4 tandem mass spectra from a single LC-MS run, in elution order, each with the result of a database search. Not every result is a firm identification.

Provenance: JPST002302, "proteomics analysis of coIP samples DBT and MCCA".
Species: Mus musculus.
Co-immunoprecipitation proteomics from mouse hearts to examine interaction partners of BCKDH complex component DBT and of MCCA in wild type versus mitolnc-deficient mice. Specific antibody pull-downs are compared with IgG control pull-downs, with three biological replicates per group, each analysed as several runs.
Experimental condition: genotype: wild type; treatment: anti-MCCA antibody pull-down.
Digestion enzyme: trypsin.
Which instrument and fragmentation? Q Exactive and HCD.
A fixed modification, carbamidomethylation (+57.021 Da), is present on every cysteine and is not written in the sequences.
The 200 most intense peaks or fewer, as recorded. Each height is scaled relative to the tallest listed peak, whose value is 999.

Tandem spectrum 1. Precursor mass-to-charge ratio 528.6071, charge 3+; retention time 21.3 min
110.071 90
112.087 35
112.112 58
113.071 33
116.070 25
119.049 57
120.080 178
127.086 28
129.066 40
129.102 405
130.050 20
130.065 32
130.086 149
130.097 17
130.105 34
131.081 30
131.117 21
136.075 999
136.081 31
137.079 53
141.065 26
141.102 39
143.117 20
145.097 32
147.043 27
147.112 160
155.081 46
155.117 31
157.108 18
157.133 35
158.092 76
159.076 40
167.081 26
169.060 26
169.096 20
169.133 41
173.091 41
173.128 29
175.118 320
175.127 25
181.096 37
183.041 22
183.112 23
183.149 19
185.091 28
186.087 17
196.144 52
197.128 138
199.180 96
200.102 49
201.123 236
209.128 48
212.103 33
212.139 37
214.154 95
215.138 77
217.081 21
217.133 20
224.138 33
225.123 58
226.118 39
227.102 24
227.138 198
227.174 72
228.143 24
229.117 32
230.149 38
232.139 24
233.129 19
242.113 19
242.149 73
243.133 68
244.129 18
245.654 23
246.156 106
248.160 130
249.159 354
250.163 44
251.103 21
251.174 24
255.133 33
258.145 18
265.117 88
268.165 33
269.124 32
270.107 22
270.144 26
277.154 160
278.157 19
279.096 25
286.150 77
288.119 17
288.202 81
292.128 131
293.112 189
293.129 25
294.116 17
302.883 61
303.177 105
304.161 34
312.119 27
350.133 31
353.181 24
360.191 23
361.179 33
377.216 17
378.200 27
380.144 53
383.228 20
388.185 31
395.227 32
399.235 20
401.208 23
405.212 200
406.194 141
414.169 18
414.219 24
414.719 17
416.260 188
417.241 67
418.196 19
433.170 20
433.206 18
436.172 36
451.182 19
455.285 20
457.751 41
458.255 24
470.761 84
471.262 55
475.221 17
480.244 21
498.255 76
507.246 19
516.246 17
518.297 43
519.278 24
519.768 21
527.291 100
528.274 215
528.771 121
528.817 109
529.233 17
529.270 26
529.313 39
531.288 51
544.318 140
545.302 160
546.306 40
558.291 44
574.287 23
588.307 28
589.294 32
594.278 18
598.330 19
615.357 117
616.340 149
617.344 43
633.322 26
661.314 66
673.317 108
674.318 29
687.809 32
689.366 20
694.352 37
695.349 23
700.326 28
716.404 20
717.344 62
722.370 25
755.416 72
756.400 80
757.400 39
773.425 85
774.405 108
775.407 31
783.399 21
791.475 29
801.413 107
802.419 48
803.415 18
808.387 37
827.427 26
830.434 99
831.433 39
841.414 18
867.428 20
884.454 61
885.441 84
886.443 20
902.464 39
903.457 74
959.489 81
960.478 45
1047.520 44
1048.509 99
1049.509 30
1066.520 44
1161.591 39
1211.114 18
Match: IYQIYEGTAQ[Deamidated]IQR
Confidence: moderate, 80%
Lower-ranked matches: IYQIYEGTAQIQR as its M+1 isotope (very weak, 5%); something else (very weak, 15%)
Species: Mus musculus
Peaks accounted for under the best match: 175.118 y1; 303.177 y2; 416.260 y3; 545.302 y4; 616.340 y5; 774.405 y7; 903.457 y8; 1066.520 y9; 277.154 b2; 405.212 b3; 518.297 b4; 867.428 b7; 157.108 y1-H2O; 158.092 y1-NH3; 286.150 y2-NH3; 399.235 y3-NH3; 527.291 y4-H2O; 756.400 y7-H2O; 885.441 y8-H2O; 1048.509 y9-H2O; 1161.591 y10-H2O; 388.185 b3-NH3; 249.159 a2; 377.216 a3; 270.107 internal-EGT-H2O; 288.119 internal-EGT; 350.133 internal-YEG; 406.194 internal-IYE; 451.182 internal-YEGT; 112.087 imm(R-NH3); 136.075 imm(Y); 137.079 imm(Y) M+1; 250.163 a2 M+1; 278.157 b2 M+1; 546.306 y4 M+1; 617.344 y5 M+1; 757.400 y7-H2O M+1; 775.407 y7 M+1; 886.443 y8-H2O M+1; 1049.509 y9-H2O M+1

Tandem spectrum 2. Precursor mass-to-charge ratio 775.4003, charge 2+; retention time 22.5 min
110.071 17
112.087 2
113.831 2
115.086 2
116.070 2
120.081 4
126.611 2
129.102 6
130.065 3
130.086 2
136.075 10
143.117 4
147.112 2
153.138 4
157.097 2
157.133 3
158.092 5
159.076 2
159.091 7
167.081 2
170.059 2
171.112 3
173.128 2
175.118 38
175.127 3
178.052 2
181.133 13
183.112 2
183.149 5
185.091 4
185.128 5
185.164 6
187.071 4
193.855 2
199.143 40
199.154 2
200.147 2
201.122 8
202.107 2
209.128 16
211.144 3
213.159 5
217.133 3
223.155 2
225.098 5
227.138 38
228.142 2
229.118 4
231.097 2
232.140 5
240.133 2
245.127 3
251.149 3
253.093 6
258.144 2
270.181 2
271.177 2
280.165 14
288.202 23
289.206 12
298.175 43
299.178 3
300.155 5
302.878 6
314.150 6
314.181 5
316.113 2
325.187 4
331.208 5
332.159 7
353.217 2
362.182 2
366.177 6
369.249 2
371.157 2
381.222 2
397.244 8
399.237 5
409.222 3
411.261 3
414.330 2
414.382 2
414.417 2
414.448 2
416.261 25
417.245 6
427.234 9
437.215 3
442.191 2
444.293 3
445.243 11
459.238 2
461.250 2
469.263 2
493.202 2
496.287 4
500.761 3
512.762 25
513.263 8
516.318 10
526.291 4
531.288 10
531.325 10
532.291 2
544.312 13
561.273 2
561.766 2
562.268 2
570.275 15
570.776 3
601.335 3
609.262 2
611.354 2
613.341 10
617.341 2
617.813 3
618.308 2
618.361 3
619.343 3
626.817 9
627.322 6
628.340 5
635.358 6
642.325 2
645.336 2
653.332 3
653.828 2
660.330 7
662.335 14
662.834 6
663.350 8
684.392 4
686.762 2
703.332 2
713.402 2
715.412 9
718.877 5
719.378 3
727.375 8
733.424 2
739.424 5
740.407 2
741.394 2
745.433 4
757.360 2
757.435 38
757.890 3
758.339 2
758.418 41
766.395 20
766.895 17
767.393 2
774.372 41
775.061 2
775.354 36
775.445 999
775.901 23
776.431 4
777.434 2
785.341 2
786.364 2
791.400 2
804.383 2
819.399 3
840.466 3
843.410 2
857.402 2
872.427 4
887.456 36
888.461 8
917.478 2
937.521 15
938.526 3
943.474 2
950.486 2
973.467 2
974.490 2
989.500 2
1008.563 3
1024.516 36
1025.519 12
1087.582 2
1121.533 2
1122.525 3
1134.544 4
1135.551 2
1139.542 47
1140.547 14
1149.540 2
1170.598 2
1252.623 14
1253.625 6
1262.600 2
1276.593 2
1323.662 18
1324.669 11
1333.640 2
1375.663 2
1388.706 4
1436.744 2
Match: [Acetyl]-ALAIDHLNEDQLR
Confidence: strong, 90%
Error: -2.3 ppm; Matched intensity: 33%; Bonds covered: 11 of 12; Species: Mus musculus; Stretches of unproven order: L7-N8
Peaks accounted for: 175.118 y1; 288.202 y2; 416.261 y3; 531.288 y4; 660.330 y5; 887.456 y7; 1024.516 y8; 512.762 y8^2+; 1139.542 y9; 570.275 y9^2+; 1252.623 y10; 626.817 y10^2+; 1323.662 y11; 662.335 y11^2+; 1436.744 y12; 718.877 y12^2+; 227.138 b2; 298.175 b3; 411.261 b4; 526.291 b5; 663.350 b6; 1134.544 b10; 1262.600 b11; 158.092 y1-NH3; 271.177 y2-NH3; 399.237 y3-NH3; 642.325 y5-H2O; 1121.533 y9-H2O; 1122.525 y9-NH3; 561.273 y9-H2O^2+; 561.766 y9-NH3^2+; 617.813 y10-H2O^2+; 653.332 y11-H2O^2+; 209.128 b2-H2O; 280.165 b3-H2O; 645.336 b6-H2O; 758.418 b7-H2O; 199.143 a2; 270.181 a3; 766.395 precursor-H2O^2+; 157.133 internal-LA-CO; 185.128 internal-LA; 201.122 internal-ID-CO; 223.155 internal-HL-CO; 225.098 internal-DH-CO; 229.118 internal-ID; 251.149 internal-HL; 253.093 internal-DH; 300.155 internal-AID; 366.177 internal-IDH; 437.215 internal-AIDH; 110.071 imm(H); 112.087 imm(R-NH3); 200.147 a2 M+1; 228.142 b2 M+1; 299.178 b3 M+1; 513.263 y8^2+ M+1; 532.291 y4 M+1; 562.268 y9-NH3^2+ M+1; 570.776 y9^2+ M+1; 627.322 y10^2+ M+1; 653.828 y11-H2O^2+ M+1; 662.834 y11^2+ M+1; 719.378 y12^2+ M+1; 766.895 precursor-H2O^2+ M+1; 767.393 precursor-H2O^2+ M+2; 888.461 y7 M+1; 1025.519 y8 M+1; 1135.551 b10 M+1; 1140.547 y9 M+1; 1253.625 y10 M+1; 1324.669 y11 M+1

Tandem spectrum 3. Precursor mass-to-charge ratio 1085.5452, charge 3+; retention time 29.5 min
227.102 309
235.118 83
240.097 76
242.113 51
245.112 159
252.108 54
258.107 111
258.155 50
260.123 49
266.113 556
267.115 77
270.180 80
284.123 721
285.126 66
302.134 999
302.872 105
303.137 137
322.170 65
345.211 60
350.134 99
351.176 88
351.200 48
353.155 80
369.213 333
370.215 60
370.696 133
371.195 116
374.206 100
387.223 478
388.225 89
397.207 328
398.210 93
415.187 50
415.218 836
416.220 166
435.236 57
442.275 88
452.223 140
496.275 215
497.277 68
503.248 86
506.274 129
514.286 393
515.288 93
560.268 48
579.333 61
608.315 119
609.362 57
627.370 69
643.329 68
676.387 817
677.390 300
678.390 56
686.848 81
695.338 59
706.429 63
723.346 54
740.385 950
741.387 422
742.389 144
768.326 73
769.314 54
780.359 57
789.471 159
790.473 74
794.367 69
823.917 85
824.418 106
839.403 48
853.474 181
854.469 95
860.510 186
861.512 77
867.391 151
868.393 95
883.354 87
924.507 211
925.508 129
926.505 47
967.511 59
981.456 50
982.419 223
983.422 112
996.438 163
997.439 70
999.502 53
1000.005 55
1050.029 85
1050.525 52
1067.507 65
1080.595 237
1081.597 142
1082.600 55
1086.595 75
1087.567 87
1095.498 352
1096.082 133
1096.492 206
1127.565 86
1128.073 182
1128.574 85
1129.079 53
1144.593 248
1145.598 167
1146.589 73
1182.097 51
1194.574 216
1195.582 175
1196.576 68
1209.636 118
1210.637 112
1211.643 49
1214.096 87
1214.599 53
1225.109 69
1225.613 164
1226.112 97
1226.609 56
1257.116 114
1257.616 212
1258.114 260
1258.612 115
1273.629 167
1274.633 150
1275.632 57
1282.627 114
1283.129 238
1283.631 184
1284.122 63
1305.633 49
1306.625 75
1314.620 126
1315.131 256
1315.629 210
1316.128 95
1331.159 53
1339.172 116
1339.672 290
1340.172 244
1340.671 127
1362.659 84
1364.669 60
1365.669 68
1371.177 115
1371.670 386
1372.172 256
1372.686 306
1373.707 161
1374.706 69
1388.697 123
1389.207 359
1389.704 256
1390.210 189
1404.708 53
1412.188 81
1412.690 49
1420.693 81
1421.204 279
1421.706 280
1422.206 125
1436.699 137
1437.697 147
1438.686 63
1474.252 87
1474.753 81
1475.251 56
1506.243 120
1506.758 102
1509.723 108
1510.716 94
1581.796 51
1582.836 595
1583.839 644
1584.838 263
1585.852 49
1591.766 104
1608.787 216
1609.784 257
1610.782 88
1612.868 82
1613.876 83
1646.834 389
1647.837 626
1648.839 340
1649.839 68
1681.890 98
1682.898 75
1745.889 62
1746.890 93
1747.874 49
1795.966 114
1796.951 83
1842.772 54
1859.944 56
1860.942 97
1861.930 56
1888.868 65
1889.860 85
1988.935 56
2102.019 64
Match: [Acetyl]-TTGIVLDSGDGVTHNVPIYEGYALPHAIM[Oxidation]R
Confidence: strong, 90%
Error: +1.8 ppm; Matched intensity: 71%; Bonds covered: 20 of 29; Stretches of unproven order: T1-T2, S8-D10, G11-H14, P17-I18, I28-R30
Peaks accounted for: 435.236 y3; 506.274 y4; 643.329 y5; 322.170 y5^2+; 740.385 y6; 370.696 y6^2+; 853.474 y7; 924.507 y8; 1087.567 y9; 1144.593 y10; 1273.629 y11; 1436.699 y12; 1646.834 y14; 823.917 y14^2+; 1745.889 y15; 1859.944 y16; 1127.565 y20^2+; 1257.116 y23^2+; 1314.620 y24^2+; 1371.177 y25^2+; 1420.693 y26^2+; 245.112 b2; 302.134 b3; 415.218 b4; 514.286 b5; 627.370 b6; 1509.723 b15; 1608.787 b16; 1306.625 b25^2+; 258.155 y2-CH4SO; 442.275 y4-CH4SO; 579.333 y5-CH4SO; 676.387 y6-CH4SO; 789.471 y7-CH4SO; 860.510 y8-CH4SO; 1080.595 y10-CH4SO; 1209.636 y11-CH4SO; 1582.836 y14-CH4SO; 1225.109 y23-CH4SO^2+; 1282.627 y24-CH4SO^2+; 1305.633 y24-H2O^2+; 1339.172 y25-CH4SO^2+; 1362.659 y25-NH3^2+; 1388.697 y26-CH4SO^2+; 1412.188 y26-NH3^2+; 227.102 b2-H2O; 284.123 b3-H2O; 397.207 b4-H2O; 496.275 b5-H2O; 609.362 b6-H2O; 1591.766 b16-NH3; 387.223 a4; 270.180 internal-GIV; 350.134 internal-YEG; 351.176 internal-HNV; 353.155 internal-THN; 374.206 internal-PIY; 452.223 internal-VTHN; 503.248 internal-PIYE; 560.268 internal-PIYEG; 285.126 b3-H2O M+1; 303.137 b3 M+1; 371.195 y6^2+ M+1; 388.225 a4 M+1; 398.210 b4-H2O M+1; 416.220 b4 M+1; 497.277 b5-H2O M+1; 515.288 b5 M+1; 677.390 y6-CH4SO M+1; 678.390 y6-CH4SO M+2; 741.387 y6 M+1; 742.389 y6 M+2; 790.473 y7-CH4SO M+1; 824.418 y14^2+ M+1; 861.512 y8-CH4SO M+1; 925.508 y8 M+1; 926.505 y8 M+2; 1081.597 y10-CH4SO M+1; 1082.600 y10-CH4SO M+2; 1128.073 y20^2+ M+1; 1128.574 y20^2+ M+2; 1129.079 y20^2+ M+3; 1145.598 y10 M+1; 1210.637 y11-CH4SO M+1; 1211.643 y11-CH4SO M+2; 1225.613 y23-CH4SO^2+ M+1; 1226.112 y23-CH4SO^2+ M+2; 1226.609 y23-CH4SO^2+ M+3; 1257.616 y23^2+ M+1; 1258.114 y23^2+ M+2; 1258.612 y23^2+ M+3; 1274.633 y11 M+1; 1275.632 y11 M+2; 1283.129 y24-CH4SO^2+ M+1; 1283.631 y24-CH4SO^2+ M+2; 1284.122 y24-CH4SO^2+ M+3; 1315.131 y24^2+ M+1; 1315.629 y24^2+ M+2; 1316.128 y24^2+ M+3; 1339.672 y25-CH4SO^2+ M+1; 1340.172 y25-CH4SO^2+ M+2; 1340.671 y25-CH4SO^2+ M+3; 1389.207 y26-CH4SO^2+ M+1; 1389.704 y26-CH4SO^2+ M+2; 1390.210 y26-CH4SO^2+ M+3; 1412.690 y26-NH3^2+ M+1; 1437.697 y12 M+1; 1510.716 b15 M+1; 1583.839 y14-CH4SO M+1; 1584.838 y14-CH4SO M+2; 1585.852 y14-CH4SO M+3; 1609.784 b16 M+1; 1610.782 b16 M+2; 1647.837 y14 M+1; 1648.839 y14 M+2; 1649.839 y14 M+3; 1746.890 y15 M+1; 1860.942 y16 M+1; 1861.930 y16 M+2

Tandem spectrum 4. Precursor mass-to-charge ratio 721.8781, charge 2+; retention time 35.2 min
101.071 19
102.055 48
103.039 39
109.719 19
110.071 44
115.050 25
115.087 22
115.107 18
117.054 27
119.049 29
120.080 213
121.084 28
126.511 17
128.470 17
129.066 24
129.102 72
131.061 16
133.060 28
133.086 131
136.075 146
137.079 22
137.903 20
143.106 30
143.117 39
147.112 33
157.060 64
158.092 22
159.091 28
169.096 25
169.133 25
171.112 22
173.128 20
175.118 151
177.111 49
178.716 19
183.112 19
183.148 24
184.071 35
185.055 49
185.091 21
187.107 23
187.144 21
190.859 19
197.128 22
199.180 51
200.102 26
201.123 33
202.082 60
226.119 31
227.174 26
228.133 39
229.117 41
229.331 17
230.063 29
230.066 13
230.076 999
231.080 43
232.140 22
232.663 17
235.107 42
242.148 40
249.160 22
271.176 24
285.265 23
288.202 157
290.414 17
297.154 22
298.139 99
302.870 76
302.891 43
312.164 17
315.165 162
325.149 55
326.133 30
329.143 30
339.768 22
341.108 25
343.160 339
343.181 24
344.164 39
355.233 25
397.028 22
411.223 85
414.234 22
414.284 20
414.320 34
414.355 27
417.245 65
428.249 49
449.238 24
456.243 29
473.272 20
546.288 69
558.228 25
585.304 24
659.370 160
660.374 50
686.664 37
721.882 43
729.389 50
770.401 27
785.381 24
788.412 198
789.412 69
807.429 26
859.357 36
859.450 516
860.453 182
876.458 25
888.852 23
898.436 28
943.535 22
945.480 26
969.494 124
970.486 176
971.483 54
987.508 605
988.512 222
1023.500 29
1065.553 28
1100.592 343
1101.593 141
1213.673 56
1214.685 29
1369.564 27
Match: NN[Deamidated]LLQAELEELR
Confidence: moderate, 75%
Lower-ranked matches: N[Deamidated]NLLQAELEELR (very weak, 20%)
Peaks accounted for under the best match: 175.118 y1; 288.202 y2; 417.245 y3; 546.288 y4; 659.370 y5; 788.412 y6; 859.450 y7; 987.508 y8; 1100.592 y9; 1213.673 y10; 230.076 b2; 343.160 b3; 456.243 b4; 158.092 y1-NH3; 271.176 y2-NH3; 770.401 y6-H2O; 969.494 y8-H2O; 970.486 y8-NH3; 325.149 b3-H2O; 326.133 b3-NH3; 202.082 a2; 315.165 a3; 428.249 a4; 199.180 internal-LL-CO; 200.102 internal-QA; 201.123 internal-N[Deamidated]L-CO; 227.174 internal-LL; 229.117 internal-N[Deamidated]L; 242.148 internal-LQ; 329.143 internal-QAE; 355.233 internal-LLQ; 101.071 imm(Q); 102.055 imm(E); 231.080 b2 M+1; 344.164 b3 M+1; 660.374 y5 M+1; 789.412 y6 M+1; 860.453 y7 M+1; 971.483 y8-NH3 M+1; 988.512 y8 M+1; 1101.593 y9 M+1; 1214.685 y10 M+1